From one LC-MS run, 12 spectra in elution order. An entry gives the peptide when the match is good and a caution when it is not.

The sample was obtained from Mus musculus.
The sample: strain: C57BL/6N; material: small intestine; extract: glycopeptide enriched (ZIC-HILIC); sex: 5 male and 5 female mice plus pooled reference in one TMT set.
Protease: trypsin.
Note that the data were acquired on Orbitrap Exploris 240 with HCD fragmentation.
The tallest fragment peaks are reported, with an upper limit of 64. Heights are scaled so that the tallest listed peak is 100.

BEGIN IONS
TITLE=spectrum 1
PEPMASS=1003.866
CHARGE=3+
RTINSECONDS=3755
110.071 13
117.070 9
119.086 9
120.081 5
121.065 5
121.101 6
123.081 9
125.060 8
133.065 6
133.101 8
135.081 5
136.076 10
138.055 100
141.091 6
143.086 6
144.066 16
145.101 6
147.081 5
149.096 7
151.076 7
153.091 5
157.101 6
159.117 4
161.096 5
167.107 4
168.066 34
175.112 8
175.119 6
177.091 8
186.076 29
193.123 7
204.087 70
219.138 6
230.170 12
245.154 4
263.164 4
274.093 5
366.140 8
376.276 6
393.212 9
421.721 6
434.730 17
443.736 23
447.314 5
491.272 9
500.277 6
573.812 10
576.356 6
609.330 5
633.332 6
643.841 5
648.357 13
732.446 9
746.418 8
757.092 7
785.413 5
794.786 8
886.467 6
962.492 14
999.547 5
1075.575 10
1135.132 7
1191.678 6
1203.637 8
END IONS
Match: (tmt)-FAAEHTIFASNTSSLQITN(deam)IANATTR (good, 85%)
Fragment ions: {"y1": 175.119, "y6": 633.332, "y7": 746.418, "y9": 962.492, "y10": 1075.575, "y11": 1203.637, "b4": 648.357, "b5": 785.413, "b5²⁺": 393.212, "b6": 886.467, "b6²⁺": 443.736, "b7": 999.547, "b7²⁺": 500.277, "b8²⁺": 573.812, "b9²⁺": 609.330, "b6-H2O²⁺": 434.730, "b7-H2O²⁺": 491.272, "b10-H2O²⁺": 643.841, "imm. H": 110.071, "imm. F": 120.081, "intact tag": 230.170}

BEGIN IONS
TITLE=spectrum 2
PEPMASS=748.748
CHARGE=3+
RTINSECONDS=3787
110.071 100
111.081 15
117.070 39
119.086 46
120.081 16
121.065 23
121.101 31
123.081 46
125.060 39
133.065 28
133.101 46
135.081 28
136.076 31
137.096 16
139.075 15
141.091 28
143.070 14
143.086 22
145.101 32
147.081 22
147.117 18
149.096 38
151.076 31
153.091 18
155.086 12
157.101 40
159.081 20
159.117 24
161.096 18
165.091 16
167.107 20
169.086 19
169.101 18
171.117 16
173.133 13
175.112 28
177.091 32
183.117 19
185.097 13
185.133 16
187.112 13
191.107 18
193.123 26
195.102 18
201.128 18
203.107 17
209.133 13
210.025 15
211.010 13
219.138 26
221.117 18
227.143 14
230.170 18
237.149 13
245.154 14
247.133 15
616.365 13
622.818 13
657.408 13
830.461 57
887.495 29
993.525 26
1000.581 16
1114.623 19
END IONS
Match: (tmt)-TVWVDYHNITQ(deam)VVAVGGR (tentative, 60%)
Fragment ions: {"y7": 657.408, "y9": 887.495, "y10": 1000.581, "y11": 1114.623, "b3": 616.365, "b5": 830.461, "b6": 993.525, "b8²⁺": 622.818, "imm. H": 110.071, "imm. Y": 136.076, "intact tag": 230.170}

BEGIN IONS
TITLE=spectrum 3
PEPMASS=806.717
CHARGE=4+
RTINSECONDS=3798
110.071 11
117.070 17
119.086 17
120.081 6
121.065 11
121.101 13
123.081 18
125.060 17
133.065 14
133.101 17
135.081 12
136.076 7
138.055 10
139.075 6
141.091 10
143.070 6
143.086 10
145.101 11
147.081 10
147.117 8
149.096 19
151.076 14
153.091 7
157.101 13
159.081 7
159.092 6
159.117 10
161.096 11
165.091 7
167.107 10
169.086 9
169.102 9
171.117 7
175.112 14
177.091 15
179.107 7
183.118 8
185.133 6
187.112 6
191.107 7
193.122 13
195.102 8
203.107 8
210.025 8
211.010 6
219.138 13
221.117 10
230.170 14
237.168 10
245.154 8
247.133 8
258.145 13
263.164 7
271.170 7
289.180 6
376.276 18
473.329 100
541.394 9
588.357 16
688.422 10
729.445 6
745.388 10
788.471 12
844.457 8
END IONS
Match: TGVLQGGPESEVEIVK(tmt)GSQVLVTVDPK(tmt) (tentative, 60%)
Fragment ions: {"y1": 376.276, "y2": 473.329, "y2²⁺": 237.168, "y3": 588.357, "y5": 788.471, "b3": 258.145, "intact tag": 230.170}

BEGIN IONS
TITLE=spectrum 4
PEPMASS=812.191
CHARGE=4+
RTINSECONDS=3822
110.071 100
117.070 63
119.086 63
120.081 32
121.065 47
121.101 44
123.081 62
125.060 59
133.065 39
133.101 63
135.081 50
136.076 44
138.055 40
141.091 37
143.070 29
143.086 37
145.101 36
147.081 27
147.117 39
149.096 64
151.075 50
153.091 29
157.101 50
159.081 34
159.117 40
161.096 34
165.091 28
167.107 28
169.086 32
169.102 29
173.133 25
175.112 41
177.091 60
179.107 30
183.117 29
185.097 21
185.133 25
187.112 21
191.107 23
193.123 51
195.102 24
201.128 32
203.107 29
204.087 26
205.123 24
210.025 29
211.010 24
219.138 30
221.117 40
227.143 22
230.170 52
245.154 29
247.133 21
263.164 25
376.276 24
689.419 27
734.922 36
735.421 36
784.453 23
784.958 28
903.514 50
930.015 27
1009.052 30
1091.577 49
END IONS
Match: (tmt)-NVVFVDMGHSAYQVSVC(cam)AFNK(tmt)GK(tmt) picked at isotope +1 (good, 90%)
Fragment ions: {"y1": 376.276, "y9²⁺": 734.922, "y10²⁺": 784.453, "y12²⁺": 930.015, "y14²⁺": 1009.052, "b4": 689.419, "b6": 903.514, "b8": 1091.577, "imm. H": 110.071, "imm. F": 120.081, "imm. Y": 136.076, "intact tag": 230.170, "y9²⁺+i": 735.421, "y10²⁺+i": 784.958}

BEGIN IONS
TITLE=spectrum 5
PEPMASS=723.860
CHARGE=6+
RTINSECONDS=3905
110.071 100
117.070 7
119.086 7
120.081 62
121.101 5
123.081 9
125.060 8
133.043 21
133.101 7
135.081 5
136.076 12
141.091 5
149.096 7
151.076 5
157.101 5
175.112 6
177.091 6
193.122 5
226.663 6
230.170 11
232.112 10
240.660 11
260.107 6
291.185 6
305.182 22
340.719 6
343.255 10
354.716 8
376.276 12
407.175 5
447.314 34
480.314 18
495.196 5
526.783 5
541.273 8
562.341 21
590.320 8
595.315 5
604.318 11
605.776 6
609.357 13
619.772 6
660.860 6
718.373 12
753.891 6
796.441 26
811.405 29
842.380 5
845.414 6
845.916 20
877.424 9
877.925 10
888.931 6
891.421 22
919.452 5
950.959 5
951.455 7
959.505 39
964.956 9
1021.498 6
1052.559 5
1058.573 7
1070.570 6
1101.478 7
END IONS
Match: (tmt)-IHEVSTSSHIDADC(cam)FIC(cam)VFLSHGEGNHVYAYDAK(tmt) picked at isotope +1 (firm, 98%)
Fragment ions: {"y1": 376.276, "y2": 447.314, "y3": 562.341, "y5": 796.441, "y6": 959.505, "y7": 1058.573, "y13²⁺": 845.414, "y14²⁺": 888.931, "b1": 343.255, "b2": 480.314, "b2²⁺": 240.660, "b3": 609.357, "b3²⁺": 305.182, "b4²⁺": 354.716, "b8": 1070.570, "b9²⁺": 604.318, "b10²⁺": 660.860, "b11²⁺": 718.373, "b12²⁺": 753.891, "b13²⁺": 811.405, "b13³⁺": 541.273, "b14²⁺": 891.421, "b15²⁺": 964.956, "b16²⁺": 1021.498, "b8-H2O": 1052.559, "b8-H2O²⁺": 526.783, "b9-H2O²⁺": 595.315, "internal C(cam)V-CO": 232.112, "internal C(cam)V": 260.107, "internal C(cam)VF": 407.175, "imm. H": 110.071, "imm. F": 120.081, "imm. C(cam)": 133.043, "imm. Y": 136.076, "intact tag": 230.170, "y13²⁺+i": 845.916}

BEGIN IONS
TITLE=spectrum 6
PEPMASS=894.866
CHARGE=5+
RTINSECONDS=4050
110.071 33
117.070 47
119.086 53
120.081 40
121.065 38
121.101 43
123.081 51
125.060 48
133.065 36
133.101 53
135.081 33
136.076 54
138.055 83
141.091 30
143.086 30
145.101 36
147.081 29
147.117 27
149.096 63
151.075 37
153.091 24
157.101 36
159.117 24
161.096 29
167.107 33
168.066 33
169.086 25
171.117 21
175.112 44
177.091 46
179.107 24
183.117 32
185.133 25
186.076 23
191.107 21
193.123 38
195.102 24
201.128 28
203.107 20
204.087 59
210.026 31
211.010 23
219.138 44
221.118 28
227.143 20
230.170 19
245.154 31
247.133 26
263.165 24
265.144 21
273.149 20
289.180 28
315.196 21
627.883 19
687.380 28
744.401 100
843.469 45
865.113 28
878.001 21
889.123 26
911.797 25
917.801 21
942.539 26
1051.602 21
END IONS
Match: (tmt)-RLGK(tmt)PEDC(cam)AGIVSFLC(cam)SEDASYIN(deam)GETVVVGGGTPSRL (tentative, 50%); (tmt)-RLGK(tmt)PEDC(cam)AGIVSFLC(cam)SEDASYINGETVVVGGGTPSRL picked at isotope +1 (speculative, 10%)
The 1 Da shift has two readings: isotope or deamidation.
Fragment ions (first sequence): {"y7": 687.380, "y8": 744.401, "y9": 843.469, "y10": 942.539, "b7²⁺": 627.883, "b12²⁺": 878.001, "b15²⁺": 1051.602, "b19³⁺": 865.113, "b21³⁺": 917.801, "imm. F": 120.081, "imm. Y": 136.076, "intact tag": 230.170}

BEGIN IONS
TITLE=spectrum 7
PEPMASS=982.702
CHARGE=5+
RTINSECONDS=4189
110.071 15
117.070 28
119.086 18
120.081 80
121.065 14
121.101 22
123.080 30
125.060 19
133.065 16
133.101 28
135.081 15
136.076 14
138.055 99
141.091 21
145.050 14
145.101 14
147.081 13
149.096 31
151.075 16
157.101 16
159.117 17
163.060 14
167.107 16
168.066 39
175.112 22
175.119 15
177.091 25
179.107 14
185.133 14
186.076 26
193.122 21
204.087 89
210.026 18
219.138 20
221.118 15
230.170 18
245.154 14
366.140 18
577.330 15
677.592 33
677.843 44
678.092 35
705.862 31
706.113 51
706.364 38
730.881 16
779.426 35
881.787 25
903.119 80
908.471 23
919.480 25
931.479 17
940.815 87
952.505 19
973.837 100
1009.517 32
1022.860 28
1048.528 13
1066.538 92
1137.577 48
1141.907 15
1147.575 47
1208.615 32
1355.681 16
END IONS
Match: (tmt)-M(ox)EQEK(tmt)HN(deam)PK(tmt)TEFTC(cam)ENLVFTASDLFAAGTETTSTTLR (speculative, 30%); (tmt)-M(ox)EQEK(tmt)HNPK(tmt)TEFTC(cam)EN(deam)LVFTASDLFAAGTETTSTTLR (speculative, 30%); (tmt)-M(ox)EQEK(tmt)HNPK(tmt)TEFTC(cam)ENLVFTASDLFAAGTETTSTTLR picked at isotope +1 (speculative, 20%); (tmt)-M(ox)EQ(deam)EK(tmt)HNPK(tmt)TEFTC(cam)ENLVFTASDLFAAGTETTSTTLR (speculative, 5%)
The 1 Da shift has two readings: isotope or deamidation.
Fragment ions (first sequence): {"y1": 175.119, "y5": 577.330, "y7": 779.426, "y8": 908.471, "y9": 1009.517, "y10": 1066.538, "y11": 1137.577, "y12": 1208.615, "y13": 1355.681, "y29³⁺": 1147.575, "y10-H2O": 1048.528, "b7-H2O²⁺": 677.843, "imm. H": 110.071, "imm. F": 120.081, "intact tag": 230.170}

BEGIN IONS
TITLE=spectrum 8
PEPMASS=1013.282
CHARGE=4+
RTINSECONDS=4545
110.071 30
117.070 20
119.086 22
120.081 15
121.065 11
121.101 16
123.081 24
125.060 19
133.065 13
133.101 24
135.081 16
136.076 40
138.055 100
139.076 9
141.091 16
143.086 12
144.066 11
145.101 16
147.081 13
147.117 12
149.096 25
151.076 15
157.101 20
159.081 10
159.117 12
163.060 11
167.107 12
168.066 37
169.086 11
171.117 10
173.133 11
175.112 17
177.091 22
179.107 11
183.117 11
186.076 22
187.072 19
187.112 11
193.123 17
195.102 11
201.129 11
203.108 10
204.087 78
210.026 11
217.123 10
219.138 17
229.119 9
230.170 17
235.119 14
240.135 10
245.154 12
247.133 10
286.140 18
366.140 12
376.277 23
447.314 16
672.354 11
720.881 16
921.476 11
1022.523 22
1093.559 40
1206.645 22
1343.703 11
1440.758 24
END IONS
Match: EGVYITEEIHNTGLLSALDLVEVNPHLATSEEEAK(tmt) (good, 90%)
Fragment ions: {"y1": 376.277, "y2": 447.314, "y6": 921.476, "y7": 1022.523, "y8": 1093.559, "y9": 1206.645, "y10": 1343.703, "y10²⁺": 672.354, "y11": 1440.758, "y11²⁺": 720.881, "b2": 187.072, "b3": 286.140, "imm. H": 110.071, "imm. Y": 136.076, "intact tag": 230.170}

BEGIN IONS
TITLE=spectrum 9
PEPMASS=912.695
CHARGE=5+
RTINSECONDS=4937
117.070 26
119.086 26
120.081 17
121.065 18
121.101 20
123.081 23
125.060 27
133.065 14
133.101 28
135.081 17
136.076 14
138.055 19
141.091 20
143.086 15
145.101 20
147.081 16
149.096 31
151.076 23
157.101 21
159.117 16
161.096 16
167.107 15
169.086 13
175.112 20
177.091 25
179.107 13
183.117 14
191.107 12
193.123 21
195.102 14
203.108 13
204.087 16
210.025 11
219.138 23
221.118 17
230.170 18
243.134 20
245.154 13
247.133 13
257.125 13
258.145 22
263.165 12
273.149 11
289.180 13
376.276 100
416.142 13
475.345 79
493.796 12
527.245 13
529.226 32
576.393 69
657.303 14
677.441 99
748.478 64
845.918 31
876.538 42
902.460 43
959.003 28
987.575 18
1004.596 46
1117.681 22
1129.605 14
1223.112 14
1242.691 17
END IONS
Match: TGVAC(cam)SVSQAQK(tmt)DELILEGNDIELVSNSAALIQQATTVK(tmt) (good, 90%)
Fragment ions: {"y1": 376.276, "y2": 475.345, "y3": 576.393, "y4": 677.441, "y5": 748.478, "y6": 876.538, "y7": 1004.596, "y8": 1117.681, "b3": 258.145, "b14²⁺": 845.918, "b15²⁺": 902.460, "b16²⁺": 959.003, "b21²⁺": 1223.112, "y7-NH3": 987.575, "y7-H2O²⁺": 493.796, "b7-H2O": 657.303, "internal EL": 243.134, "internal QQ": 257.125, "internal EGND": 416.142, "intact tag": 230.170}

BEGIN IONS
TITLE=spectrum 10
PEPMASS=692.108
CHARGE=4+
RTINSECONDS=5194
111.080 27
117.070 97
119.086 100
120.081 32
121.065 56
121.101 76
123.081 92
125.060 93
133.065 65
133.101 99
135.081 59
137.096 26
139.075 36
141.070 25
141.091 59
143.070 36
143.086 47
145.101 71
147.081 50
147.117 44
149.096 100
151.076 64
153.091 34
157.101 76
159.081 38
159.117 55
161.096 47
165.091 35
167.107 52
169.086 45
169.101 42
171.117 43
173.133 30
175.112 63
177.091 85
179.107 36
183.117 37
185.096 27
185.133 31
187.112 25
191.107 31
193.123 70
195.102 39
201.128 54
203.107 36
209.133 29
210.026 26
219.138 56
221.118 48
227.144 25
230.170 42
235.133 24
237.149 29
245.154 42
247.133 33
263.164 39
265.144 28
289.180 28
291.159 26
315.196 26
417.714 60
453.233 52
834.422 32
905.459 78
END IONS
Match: (tmt)-MASVSELAC(cam)IYSALILHDDEVTV (tentative, 55%)
Fragment ions: {"b6": 834.422, "intact tag": 230.170}

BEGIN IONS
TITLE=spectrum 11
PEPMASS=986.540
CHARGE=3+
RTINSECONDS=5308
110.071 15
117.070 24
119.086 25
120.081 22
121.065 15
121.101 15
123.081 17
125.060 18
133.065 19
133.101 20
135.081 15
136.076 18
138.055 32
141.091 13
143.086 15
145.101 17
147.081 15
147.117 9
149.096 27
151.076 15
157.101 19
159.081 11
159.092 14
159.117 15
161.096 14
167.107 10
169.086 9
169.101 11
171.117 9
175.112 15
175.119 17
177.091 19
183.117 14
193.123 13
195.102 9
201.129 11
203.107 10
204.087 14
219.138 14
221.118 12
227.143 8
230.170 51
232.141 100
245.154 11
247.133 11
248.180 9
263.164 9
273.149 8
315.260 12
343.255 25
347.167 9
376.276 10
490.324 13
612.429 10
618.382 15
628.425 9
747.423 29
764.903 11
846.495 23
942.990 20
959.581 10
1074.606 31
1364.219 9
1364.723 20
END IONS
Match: (tmt)-IFQEVIDLGGEAIK(tmt)GSEYFGNGR (good, 90%)
Fragment ions: {"y1": 175.119, "y2": 232.141, "b1": 343.255, "b2": 490.324, "b3": 618.382, "b4": 747.423, "b5": 846.495, "b6": 959.581, "b7": 1074.606, "a1": 315.260, "imm. F": 120.081, "imm. Y": 136.076, "intact tag": 230.170}

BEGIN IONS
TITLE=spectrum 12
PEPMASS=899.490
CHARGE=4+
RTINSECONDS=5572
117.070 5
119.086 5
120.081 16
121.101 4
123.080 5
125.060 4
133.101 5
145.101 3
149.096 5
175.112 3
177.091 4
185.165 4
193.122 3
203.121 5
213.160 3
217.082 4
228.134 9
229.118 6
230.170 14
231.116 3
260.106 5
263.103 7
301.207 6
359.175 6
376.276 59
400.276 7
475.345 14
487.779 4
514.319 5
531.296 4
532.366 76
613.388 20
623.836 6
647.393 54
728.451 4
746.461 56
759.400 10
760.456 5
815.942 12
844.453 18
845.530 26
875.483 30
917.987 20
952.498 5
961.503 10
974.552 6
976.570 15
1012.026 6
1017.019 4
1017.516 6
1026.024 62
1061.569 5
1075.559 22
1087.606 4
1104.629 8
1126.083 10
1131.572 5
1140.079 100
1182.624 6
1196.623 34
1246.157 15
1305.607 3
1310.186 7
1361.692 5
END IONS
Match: (tmt)-AVGGVFDVSNADRLGFSEVELVQMVVDGVK(tmt) (firm, 99%)
Fragment ions: {"y1": 376.276, "y2": 475.345, "y3": 532.366, "y4": 647.393, "y5": 746.461, "y6": 845.530, "y7": 976.570, "y8": 1104.629, "b1": 301.207, "b2": 400.276, "b4": 514.319, "b5": 613.388, "b6": 760.456, "b7": 875.483, "b8": 974.552, "b12": 1361.692, "b13²⁺": 759.400, "b14²⁺": 815.942, "b15²⁺": 844.453, "b16²⁺": 917.987, "b17²⁺": 961.503, "b18²⁺": 1026.024, "b19²⁺": 1075.559, "b20²⁺": 1140.079, "b21²⁺": 1196.623, "b22²⁺": 1246.157, "b23²⁺": 1310.186, "y5-H2O": 728.451, "y8-NH3": 1087.606, "b17-H2O²⁺": 952.498, "b18-H2O²⁺": 1017.019, "b18-NH3²⁺": 1017.516, "b20-NH3²⁺": 1131.572, "internal LV-CO": 185.165, "internal MV-CO": 203.121, "internal LV": 213.160, "internal SE": 217.082, "internal VQ": 228.134, "internal EV": 229.118, "internal MV": 231.116, "internal QM": 260.106, "internal FD": 263.103, "internal VQM": 359.175, "imm. F": 120.081, "intact tag": 230.170}